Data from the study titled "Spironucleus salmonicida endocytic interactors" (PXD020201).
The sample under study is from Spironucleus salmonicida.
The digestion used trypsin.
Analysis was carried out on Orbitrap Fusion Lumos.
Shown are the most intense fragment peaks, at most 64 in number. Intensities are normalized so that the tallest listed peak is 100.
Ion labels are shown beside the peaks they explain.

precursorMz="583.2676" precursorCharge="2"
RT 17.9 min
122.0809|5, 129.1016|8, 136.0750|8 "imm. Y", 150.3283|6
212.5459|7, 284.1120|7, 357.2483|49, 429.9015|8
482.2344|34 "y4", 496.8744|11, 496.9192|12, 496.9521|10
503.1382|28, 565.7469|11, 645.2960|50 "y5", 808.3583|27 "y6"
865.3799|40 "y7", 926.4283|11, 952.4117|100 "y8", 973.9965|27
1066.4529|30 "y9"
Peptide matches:
* VNSGYYGSYR: confident
Modifications: none; Precursor error: +0.6 ppm; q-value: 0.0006; Source protein: Bromo domain-containing protein (SS50377_18717, V6LBN1); Protein positions: 1482-1491; Measured neutral mass: 1164.521 Da